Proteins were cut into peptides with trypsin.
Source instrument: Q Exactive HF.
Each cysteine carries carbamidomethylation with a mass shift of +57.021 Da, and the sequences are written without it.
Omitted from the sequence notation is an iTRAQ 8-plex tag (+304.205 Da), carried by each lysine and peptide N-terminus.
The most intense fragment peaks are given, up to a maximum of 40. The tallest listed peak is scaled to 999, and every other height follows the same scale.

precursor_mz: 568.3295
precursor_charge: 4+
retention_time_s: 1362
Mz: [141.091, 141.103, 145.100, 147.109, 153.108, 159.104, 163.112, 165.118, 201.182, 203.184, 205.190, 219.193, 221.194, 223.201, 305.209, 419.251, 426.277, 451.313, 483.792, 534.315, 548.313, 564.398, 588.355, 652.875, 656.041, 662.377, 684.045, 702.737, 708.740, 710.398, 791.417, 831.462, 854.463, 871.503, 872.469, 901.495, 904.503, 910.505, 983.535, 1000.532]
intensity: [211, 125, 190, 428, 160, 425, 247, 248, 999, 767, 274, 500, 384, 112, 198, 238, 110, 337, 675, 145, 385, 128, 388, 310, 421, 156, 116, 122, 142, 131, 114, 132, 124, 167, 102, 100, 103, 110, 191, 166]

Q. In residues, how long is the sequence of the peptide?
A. Residues: 11.

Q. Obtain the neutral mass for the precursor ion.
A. Neutral mass: 2269.289 Da; formula: (m/z − 1.00728) × 4.

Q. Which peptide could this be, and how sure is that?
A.
1. NKDEPQRETLK	0.90

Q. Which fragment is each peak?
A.
- tag ion, 305.209
- b1, 419.251
- b2++, 426.277
- y1, 451.313
- b3++, 483.792
- b4++, 548.313
- y2, 564.398
- y7++, 588.355
- y8++, 652.875
- y9++, 710.398
- b10-H2O++, 901.495
- b10++, 910.505

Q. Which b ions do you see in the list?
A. b1, b2, b3, b4 and b10.

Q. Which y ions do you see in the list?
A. y1, y2, y7, y8 and y9.